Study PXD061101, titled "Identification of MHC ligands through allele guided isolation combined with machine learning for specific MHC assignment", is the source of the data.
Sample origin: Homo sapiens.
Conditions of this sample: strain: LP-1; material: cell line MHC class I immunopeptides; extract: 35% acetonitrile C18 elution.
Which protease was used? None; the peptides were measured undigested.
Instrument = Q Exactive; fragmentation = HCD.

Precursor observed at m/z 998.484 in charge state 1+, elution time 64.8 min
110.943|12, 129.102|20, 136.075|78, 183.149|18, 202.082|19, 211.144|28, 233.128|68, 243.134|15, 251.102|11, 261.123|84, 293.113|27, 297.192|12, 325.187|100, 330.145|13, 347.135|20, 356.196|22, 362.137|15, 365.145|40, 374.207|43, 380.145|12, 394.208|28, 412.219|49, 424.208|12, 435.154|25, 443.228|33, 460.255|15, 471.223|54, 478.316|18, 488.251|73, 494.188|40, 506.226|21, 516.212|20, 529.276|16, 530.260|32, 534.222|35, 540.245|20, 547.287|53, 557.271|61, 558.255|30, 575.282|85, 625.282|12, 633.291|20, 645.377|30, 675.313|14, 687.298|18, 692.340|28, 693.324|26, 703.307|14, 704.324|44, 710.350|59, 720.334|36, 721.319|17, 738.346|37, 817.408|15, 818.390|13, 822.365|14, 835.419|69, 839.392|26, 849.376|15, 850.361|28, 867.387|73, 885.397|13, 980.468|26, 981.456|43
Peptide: YPLNSYEL
Match confidence: 0.99
Cleavages seen: 7 of 7
Species: Homo sapiens
Residues the ladder does not order: none
Peak labels:
mz,ion
325.19,internal PLN
575.28,b5
261.12,b2
136.08,immonium Y
867.39,b7
488.25,b4
835.42,y7
233.13,a2
557.27,b5-18
710.35,a6
471.22,b4-17
547.29,a5
412.22,internal PLNS
704.32,internal PLNSYE
374.21,b3
981.46,p-17
494.19,internal NSYE
365.15,internal NSY
738.35,b6
720.33,b6-18
558.26,b5-17
211.14,internal PL
850.36,b7-17
293.11,internal YE
839.39,a7
980.47,p-18
347.14,internal NSY-18
202.08,internal NS
183.15,internal PL-28
721.32,b6-17
243.13,y2-18
817.41,y7-18
362.14,internal SYE-18
460.26,a4
849.38,b7-18
818.39,y7-17
380.15,internal SYE
424.21,y3
625.28,y5
251.10,internal SY